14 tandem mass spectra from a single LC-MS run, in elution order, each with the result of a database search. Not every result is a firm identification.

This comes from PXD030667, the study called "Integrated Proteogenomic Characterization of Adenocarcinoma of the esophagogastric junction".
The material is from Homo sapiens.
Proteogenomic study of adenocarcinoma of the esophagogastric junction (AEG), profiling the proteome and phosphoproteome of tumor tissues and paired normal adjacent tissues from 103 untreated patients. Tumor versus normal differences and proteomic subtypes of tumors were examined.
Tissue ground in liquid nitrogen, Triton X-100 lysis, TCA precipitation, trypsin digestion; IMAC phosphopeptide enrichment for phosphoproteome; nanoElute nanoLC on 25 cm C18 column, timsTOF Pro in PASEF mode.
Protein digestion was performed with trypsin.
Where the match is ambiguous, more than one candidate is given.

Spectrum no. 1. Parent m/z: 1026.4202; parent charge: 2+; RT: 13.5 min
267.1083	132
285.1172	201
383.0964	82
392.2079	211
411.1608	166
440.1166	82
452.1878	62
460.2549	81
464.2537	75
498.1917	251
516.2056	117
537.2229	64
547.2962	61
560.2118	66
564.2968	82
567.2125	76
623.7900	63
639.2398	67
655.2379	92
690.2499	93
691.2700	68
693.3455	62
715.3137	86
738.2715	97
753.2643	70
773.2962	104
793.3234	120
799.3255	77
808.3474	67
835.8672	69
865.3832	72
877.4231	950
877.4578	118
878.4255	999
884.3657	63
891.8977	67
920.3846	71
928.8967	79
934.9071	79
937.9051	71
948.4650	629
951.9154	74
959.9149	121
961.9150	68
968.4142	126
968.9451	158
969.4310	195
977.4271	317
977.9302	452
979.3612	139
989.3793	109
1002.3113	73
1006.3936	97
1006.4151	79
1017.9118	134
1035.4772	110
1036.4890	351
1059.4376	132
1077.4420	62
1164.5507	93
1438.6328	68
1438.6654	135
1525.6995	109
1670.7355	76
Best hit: S(+79.97)SQGSSSSTQSAPSETASASK (0.80); alternatively SS(+79.97)QGSSSSTQSAPSETASASK (0.15)
These differ only in where the modification sits.
Annotated peaks (top candidate): b3-H3PO4 (285.1172), b3 (383.0964), y4 (392.2079), b4 (440.1166), b6-H3PO4 (516.2056), y6 (564.2968), y13-H2O++ (623.7900), y7 (693.3455), y9 (877.4231), y9 isotope (878.4255), y10 (948.4650), parent-H3PO4++ (977.4271), parent-H3PO4++ isotope (977.9302), b11-H3PO4 (1006.4151), parent-NH3++ (1017.9118), b12-H3PO4 (1077.4420), y15 (1438.6654), y16 (1525.6995)

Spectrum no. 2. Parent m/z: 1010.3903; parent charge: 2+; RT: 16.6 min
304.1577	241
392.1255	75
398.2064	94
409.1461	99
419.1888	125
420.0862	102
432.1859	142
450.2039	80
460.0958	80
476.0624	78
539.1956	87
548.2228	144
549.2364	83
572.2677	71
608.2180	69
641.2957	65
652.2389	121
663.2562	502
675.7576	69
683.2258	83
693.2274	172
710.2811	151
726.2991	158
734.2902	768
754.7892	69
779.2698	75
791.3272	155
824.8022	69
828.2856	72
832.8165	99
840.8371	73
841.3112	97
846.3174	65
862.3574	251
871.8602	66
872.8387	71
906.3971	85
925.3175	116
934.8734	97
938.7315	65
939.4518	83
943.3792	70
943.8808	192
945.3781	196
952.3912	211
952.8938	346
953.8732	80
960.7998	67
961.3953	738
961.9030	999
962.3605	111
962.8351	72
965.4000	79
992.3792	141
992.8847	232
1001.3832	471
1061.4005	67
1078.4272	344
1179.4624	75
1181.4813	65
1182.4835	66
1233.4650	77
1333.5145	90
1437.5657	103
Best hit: QLS(+79.97)SSSGNTDTQADEDER (0.35); alternatively QLSS(+79.97)SSGNTDTQADEDER (0.30); alternatively QLSSS(+79.97)SGNTDTQADEDER (0.20); alternatively QLSSSS(+79.97)GNTDTQADEDER (0.15)
These differ only in where the modification sits.
Annotated peaks (top candidate): y2 (304.1577), b3-NH3 (392.1255), b4-H3PO4 (398.2064), b3 (409.1461), y3 (419.1888), y4 (548.2228), b6-H3PO4 (572.2677), b6-H2O (652.2389), y5 (663.2562), y13-H2O++ (710.2811), y6 (734.2902), y16-H3PO4++ (840.8371), b8 (841.3112), y7 (862.3574), b9-NH3 (925.3175), y8-H2O (945.3781), parent-H3PO4++ (961.3953), parent-H3PO4++ isotope (961.9030), parent-H2O++ (1001.3832), y9-NH3 (1061.4005), y9 (1078.4272), y10 (1179.4624), y12-NH3 (1333.5145), y13 (1437.5657)

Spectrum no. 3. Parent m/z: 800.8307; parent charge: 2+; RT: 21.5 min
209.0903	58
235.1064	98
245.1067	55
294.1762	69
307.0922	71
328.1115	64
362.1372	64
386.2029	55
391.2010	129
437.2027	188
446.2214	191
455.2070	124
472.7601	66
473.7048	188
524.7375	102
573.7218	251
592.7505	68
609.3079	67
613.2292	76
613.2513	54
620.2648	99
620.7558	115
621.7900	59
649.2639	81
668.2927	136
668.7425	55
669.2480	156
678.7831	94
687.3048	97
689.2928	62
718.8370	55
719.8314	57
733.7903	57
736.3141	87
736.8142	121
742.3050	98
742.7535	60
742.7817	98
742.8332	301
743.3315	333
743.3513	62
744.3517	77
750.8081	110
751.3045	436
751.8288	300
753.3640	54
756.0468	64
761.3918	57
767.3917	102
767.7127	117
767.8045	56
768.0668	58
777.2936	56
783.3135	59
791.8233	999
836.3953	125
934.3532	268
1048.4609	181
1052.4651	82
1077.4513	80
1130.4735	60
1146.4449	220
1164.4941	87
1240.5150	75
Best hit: EPLDPDPSHS(+79.97)PSDK (0.85); alternatively EPLDPDPS(+79.97)HSPSDK (0.05)
These differ only in where the modification sits.
Annotated peaks (top candidate): b2-H2O (209.0903), y2-NH3 (245.1067), int. DPD (328.1115), b4-H2O (437.2027), y4 (446.2214), b4 (455.2070), y10-H3PO4++ (524.7375), y10++ (573.7218), y5 (613.2292), b13-H3PO4++ (678.7831), y13-H3PO4++ (687.3048), y13++ (736.3141), y13++ isotope (736.8142), parent-H3PO4++ (751.8288), parent-H2O++ (791.8233), y8-H3PO4 (836.3953), y8 (934.3532), y10-H3PO4 (1048.4609), y10 (1146.4449)

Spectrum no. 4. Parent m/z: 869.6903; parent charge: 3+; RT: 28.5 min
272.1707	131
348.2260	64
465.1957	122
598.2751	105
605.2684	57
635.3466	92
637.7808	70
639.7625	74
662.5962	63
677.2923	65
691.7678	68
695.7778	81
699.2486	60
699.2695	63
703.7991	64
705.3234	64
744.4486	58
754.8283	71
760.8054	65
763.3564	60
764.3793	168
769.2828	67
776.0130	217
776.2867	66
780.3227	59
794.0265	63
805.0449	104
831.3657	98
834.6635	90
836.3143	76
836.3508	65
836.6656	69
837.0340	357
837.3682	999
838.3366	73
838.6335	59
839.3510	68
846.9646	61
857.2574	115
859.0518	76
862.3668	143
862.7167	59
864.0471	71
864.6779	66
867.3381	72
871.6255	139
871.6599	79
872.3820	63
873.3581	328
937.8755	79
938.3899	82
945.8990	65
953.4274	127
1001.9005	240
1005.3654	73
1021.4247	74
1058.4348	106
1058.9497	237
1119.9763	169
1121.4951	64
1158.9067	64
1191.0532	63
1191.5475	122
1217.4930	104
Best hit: GGS(+79.97)PIIQEPEEPSEHREESS(+79.97)PR (0.70); alternatively GGS(+79.97)PIIQEPEEPS(+79.97)EHREESSPR (0.15); alternatively GGS(+79.97)PIIQEPEEPSEHREES(+79.97)SPR (0.05)
These differ only in where the modification sits.
Annotated peaks (top candidate): y2 (272.1707), y10-H3PO4++ (598.2751), b6 (605.2684), b7-H3PO4 (635.3466), y11++ (695.7778), b8-H3PO4 (764.3793), y19+++ (776.0130), parent-H3PO4+++ (837.0340), parent-H3PO4+++ isotope (837.3682), b8 (862.3668), y14++ (873.3581), y15++ (937.8755), y16++ (1001.9005), y17++ (1058.4348), b11 (1217.4930)

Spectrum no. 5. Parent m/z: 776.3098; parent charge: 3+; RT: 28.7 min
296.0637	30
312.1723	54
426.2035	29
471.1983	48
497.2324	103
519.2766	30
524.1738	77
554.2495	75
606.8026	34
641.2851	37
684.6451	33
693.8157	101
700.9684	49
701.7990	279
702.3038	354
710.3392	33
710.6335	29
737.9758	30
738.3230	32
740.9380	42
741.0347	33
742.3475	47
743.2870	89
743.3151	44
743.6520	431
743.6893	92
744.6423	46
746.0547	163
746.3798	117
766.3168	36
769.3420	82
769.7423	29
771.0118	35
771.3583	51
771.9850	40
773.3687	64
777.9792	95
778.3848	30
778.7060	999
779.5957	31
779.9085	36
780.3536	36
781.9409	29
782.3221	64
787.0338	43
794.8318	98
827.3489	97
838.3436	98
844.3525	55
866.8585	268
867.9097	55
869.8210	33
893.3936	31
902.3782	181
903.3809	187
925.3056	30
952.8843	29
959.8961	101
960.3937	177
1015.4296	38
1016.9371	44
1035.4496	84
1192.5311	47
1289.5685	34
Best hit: GAS(+79.97)LDAGSGEPPMDYHEDDKR (0.90)
Annotated peaks: b3 (296.0637), b5-H3PO4 (426.2035), b6-H3PO4 (497.2324), b5 (524.1738), b7-H3PO4 (554.2495), b8-H3PO4 (641.2851), y11++ (701.7990), y11++ isotope (702.3038), parent-H3PO4+++ (743.6520), y12++ (766.3168), y6-NH3 (782.3221), y13++ (794.8318), b10-H3PO4 (827.3489), y14++ (838.3436), y15++ (866.8585), y16-H2O++ (893.3936), y16++ (902.3782), b10 (925.3056), y17++ (959.8961), y17++ isotope (960.3937)

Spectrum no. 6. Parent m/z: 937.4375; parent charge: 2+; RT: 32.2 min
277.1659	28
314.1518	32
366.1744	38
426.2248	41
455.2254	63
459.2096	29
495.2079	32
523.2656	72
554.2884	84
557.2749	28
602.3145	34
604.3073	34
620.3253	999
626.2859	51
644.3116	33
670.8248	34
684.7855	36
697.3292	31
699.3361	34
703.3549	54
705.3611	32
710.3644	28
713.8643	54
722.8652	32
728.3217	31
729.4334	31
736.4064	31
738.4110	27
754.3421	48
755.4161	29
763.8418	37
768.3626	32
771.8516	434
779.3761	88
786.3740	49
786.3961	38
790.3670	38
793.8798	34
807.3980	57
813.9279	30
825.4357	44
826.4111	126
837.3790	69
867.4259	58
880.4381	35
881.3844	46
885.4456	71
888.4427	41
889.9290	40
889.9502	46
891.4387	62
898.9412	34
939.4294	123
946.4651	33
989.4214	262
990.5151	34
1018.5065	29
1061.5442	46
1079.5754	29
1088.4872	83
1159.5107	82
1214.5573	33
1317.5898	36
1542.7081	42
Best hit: LSMPQSAAVSTT(+79.97)PPHNR (0.95)
Annotated peaks: b3-H2O (314.1518), y3 (426.2248), int. PQSAA (455.2254), y8++ (495.2079), y4 (523.2656), int. PQSAAV (554.2884), b5 (557.2749), y5 (620.3253), b6-H2O (626.2859), b6 (644.3116), b7-H2O (697.3292), y6-H3PO4 (703.3549), y14-H3PO4++ (722.8652), b8-H2O (768.3626), y14++ (771.8516), b8 (786.3740), y15++ (837.3790), b9-H2O (867.4259), b9 (885.4456), parent-H3PO4++ (888.4427), y8-H3PO4 (891.4387), y8 (989.4214), y9-H3PO4 (990.5151), y10-H3PO4 (1061.5442), y9 (1088.4872), y10 (1159.5107), y12 (1317.5898), y14 (1542.7081)

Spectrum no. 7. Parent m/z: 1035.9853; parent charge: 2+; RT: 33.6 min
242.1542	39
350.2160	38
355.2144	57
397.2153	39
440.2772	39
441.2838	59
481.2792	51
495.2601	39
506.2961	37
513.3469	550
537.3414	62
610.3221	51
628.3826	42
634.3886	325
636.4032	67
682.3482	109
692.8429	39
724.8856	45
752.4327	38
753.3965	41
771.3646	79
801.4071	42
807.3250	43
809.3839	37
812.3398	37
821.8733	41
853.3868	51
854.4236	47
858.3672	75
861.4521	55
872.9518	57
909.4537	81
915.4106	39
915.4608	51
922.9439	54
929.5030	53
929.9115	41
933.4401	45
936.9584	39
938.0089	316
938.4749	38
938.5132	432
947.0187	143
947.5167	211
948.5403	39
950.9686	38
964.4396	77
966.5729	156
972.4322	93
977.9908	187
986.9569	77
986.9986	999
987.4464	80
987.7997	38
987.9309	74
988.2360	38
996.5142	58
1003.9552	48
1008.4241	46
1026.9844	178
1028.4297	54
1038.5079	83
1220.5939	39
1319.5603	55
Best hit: T(+79.97)QLSQGRSS(+79.97)PQLDPLRK (0.60); alternatively TQLS(+79.97)QGRSS(+79.97)PQLDPLRK (0.15); alternatively T(+79.97)QLSQGRS(+79.97)SPQLDPLRK (0.10)
These differ only in where the modification sits.
Annotated peaks (top candidate): y4 (513.3469), y5 (628.3826), b7-H3PO4 (753.3965), y15-NH3++ (872.9518), y16-NH3++ (936.9584), y8 (966.5729), parent-H3PO4++ (986.9986), parent-H2O++ (1026.9844), y10 (1220.5939)

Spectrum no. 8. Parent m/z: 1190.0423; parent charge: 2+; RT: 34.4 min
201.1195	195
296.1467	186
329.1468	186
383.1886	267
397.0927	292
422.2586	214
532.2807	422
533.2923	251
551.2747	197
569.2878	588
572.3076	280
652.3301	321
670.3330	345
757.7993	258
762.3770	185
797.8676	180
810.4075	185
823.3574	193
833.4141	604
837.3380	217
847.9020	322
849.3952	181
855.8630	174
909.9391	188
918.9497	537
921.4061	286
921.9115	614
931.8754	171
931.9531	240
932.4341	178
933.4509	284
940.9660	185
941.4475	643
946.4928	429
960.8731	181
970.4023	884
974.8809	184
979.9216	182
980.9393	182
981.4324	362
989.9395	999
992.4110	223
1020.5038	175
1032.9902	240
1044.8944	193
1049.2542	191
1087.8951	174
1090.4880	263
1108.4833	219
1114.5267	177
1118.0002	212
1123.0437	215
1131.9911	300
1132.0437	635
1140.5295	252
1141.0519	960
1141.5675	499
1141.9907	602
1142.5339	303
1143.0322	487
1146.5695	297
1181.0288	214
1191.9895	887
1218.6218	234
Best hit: SLAEPATS(+79.97)PGGNAEALATEGGDKR (0.85)
Annotated peaks: b2 (201.1195), b4-H2O (383.1886), y5 (532.2807), b6-H2O (551.2747), b6 (569.2878), b7-H2O (652.3301), b7 (670.3330), y7 (762.3770), y8 (833.4141), b8 (837.3380), y20-H3PO4++ (940.9660), y9 (946.4928), y20-H2O++ (980.9393), y20-NH3++ (981.4324), y20++ (989.9395), parent-H3PO4++ (1141.0519), y11 (1146.5695), parent-H2O++ (1181.0288)

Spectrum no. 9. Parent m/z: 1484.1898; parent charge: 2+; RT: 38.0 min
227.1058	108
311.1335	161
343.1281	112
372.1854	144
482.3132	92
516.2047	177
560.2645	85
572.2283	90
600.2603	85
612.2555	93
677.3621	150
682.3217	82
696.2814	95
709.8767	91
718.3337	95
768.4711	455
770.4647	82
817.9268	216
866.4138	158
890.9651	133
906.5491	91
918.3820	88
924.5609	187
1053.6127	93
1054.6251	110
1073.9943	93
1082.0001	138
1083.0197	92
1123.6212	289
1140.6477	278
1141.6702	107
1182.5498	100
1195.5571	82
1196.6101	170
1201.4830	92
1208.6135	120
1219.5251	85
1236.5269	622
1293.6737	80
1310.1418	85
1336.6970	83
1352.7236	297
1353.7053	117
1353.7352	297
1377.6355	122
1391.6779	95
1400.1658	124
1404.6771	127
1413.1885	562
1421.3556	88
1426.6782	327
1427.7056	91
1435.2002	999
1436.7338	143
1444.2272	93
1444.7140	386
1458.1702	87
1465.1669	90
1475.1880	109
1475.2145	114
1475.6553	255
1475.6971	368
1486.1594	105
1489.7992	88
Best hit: TNSGISSASGGSTEPTT(+79.97)PDSERPAQALLR (0.45); alternatively TNSGISSASGGSTEPT(+79.97)TPDSERPAQALLR (0.40)
These differ only in where the modification sits.
Annotated peaks (top candidate): b4-NH3 (343.1281), int. NSGI (372.1854), b6 (560.2645), b8 (718.3337), y7 (768.4711), y15++ (866.4138), y8 (924.5609), y9 (1053.6127), y9 isotope (1054.6251), y20++ (1082.0001), y10-NH3 (1123.6212), y10 (1140.6477), y23-H2O++ (1195.5571), b14 (1236.5269), y12 (1352.7236), y12 isotope (1353.7352), parent-H3PO4++ (1435.2002), parent-H2O++ (1475.1880), parent-NH3++ (1475.6553), parent-H2O++ isotope (1475.6971)

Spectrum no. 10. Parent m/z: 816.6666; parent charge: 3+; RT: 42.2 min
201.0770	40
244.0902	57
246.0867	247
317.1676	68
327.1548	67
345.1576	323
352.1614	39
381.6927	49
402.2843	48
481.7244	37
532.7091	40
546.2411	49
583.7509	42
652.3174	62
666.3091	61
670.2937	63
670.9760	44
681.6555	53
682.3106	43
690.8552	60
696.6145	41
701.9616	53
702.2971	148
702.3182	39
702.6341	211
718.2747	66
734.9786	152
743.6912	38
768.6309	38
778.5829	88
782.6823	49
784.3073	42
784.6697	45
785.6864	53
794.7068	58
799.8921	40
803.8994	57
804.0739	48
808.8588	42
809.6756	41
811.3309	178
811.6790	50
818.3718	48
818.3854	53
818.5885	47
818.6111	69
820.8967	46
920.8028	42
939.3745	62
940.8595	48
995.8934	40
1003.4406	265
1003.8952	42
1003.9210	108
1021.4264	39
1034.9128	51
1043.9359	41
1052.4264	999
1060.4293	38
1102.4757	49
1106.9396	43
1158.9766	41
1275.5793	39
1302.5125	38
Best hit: MNVPETMNEVLDM(+15.99)S(+79.97)DDEVRK (0.70); alternatively MNVPETM(+15.99)NEVLDMS(+79.97)DDEVRK (0.20)
These differ only in where the modification sits.
Annotated peaks (top candidate): int. NE (244.0902), b2 (246.0867), a3 (317.1676), b3 (345.1576), y3 (402.2843), y15++ (939.3745), y17-H3PO4++ (1003.4406), y16++ (1003.8952), y17++ (1052.4264), b19-H3PO4++ (1102.4757), y19++ (1158.9766)

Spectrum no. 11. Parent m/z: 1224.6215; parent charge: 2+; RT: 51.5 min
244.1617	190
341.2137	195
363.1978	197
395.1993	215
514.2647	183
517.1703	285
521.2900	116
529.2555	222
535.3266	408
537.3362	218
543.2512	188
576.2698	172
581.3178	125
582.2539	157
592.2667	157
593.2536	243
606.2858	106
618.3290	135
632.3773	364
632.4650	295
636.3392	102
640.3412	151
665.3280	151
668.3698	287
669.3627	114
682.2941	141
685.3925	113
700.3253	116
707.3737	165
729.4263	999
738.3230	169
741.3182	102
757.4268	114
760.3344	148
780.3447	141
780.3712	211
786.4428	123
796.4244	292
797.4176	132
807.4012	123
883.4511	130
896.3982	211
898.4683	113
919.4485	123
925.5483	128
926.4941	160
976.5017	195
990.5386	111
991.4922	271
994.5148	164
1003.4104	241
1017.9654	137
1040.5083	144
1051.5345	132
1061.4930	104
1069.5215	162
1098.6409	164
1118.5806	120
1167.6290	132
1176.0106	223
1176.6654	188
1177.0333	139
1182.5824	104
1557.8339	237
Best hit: T(+79.97)LSSPSLQTDGIAATPVPPPPPPK (0.45); alternatively TLSS(+79.97)PSLQTDGIAATPVPPPPPPK (0.25); alternatively TLSSPSLQTDGIAAT(+79.97)PVPPPPPPK (0.10); alternatively TLS(+79.97)SPSLQTDGIAATPVPPPPPPK (0.05)
These differ only in where the modification sits.
Annotated peaks (top candidate): y2 (244.1617), y3 (341.2137), y5 (535.3266), y6 (632.3773), b7-H3PO4 (668.3698), y7 (729.4263), b8-H3PO4 (796.4244), y9 (925.5483), y20++ (990.5386), b11-H3PO4 (1069.5215), b12-H3PO4 (1182.5824)

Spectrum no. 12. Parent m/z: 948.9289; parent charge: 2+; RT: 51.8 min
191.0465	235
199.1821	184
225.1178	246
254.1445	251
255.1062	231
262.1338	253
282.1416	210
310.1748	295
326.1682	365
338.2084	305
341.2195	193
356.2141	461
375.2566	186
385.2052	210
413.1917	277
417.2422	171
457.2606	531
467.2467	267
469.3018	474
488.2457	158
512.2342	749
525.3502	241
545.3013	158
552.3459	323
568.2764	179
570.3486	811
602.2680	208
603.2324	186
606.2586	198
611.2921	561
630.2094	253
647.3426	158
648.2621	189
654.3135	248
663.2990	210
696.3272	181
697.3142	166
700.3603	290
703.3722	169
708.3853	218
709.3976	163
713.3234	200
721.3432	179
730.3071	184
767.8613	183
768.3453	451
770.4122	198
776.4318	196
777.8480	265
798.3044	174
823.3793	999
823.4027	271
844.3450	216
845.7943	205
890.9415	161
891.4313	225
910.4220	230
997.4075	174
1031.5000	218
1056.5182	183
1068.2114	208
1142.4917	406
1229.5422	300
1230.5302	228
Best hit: LLELTSS(+79.97)YSPDVSDYK (0.65); alternatively LLELTSSYS(+79.97)PDVSDYK (0.20); alternatively LLELTS(+79.97)SYSPDVSDYK (0.10)
These differ only in where the modification sits.
Annotated peaks (top candidate): a2 (199.1821), y2 (310.1748), b3-H2O (338.2084), b3 (356.2141), int. LELT (457.2606), b4 (469.3018), y4 (512.2342), b5 (570.3486), y7 (823.3793), y8 (910.4220), y10-H3PO4 (1142.4917), y11-H3PO4 (1229.5422)

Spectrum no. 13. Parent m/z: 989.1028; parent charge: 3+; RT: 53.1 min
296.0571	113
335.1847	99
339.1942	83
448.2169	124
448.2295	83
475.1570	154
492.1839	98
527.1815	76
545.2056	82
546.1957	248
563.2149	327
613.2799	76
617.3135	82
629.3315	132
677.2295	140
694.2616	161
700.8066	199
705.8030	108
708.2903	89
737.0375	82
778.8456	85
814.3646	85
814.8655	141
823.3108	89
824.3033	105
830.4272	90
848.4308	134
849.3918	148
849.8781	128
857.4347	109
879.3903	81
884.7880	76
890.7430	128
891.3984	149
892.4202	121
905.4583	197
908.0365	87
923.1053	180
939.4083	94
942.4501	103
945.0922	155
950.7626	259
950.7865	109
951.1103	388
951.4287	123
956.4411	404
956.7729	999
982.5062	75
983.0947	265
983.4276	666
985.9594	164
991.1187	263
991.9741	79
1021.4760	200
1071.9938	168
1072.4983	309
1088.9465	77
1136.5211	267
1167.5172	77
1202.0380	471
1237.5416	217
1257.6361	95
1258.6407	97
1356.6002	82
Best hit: QS(+79.97)PVAMETASTGVAGVSSAMDHTFSTTSK (0.90)
Annotated peaks: b4-NH3 (475.1570), b4 (492.1839), b5-H2O (545.2056), b5-NH3 (546.1957), b5 (563.2149), y11++ (613.2799), b6-NH3 (677.2295), b6 (694.2616), b7 (823.3108), y27+++ (890.7430), y19++ (942.4501), parent-H3PO4+++ (956.4411), parent-H3PO4+++ isotope (956.7729), parent-H2O+++ (983.0947), parent-NH3+++ (983.4276), y20++ (985.9594), y21++ (1021.4760), y22++ (1071.9938), y22++ isotope (1072.4983), b22-H2O++ (1088.9465), y23++ (1136.5211), y24++ (1202.0380), y25++ (1237.5416)

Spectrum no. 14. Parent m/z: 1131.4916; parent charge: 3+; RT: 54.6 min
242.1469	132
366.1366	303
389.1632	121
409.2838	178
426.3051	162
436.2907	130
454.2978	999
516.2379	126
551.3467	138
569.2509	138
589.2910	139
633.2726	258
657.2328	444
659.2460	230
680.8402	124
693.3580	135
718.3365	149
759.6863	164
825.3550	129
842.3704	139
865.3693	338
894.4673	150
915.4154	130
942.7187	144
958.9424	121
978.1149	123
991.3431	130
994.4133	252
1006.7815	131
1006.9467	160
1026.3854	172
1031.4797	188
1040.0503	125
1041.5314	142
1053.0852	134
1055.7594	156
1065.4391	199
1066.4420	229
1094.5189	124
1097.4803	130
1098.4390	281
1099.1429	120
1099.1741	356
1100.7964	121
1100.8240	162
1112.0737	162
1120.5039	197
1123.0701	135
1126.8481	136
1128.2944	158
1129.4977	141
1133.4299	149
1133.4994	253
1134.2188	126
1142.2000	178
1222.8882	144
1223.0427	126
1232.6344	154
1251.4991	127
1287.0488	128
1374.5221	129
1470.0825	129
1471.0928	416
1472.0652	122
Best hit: LGGLLPPGGEGGPEATVVS(+79.97)DEDEAAEM(+15.99)EDEAVR (0.70); alternatively LGGLLPPGGEGGPEAT(+79.97)VVSDEDEAAEM(+15.99)EDEAVR (0.20)
These differ only in where the modification sits.
Annotated peaks (top candidate): a5 (426.3051), b5-H2O (436.2907), b5 (454.2978), b6 (551.3467), y5 (589.2910), y11++ (633.2726), y6 (718.3365), y7 (865.3693), y8 (994.4133), y9 (1065.4391), y9 isotope (1066.4420), y23++ (1251.4991), y28++ (1470.0825)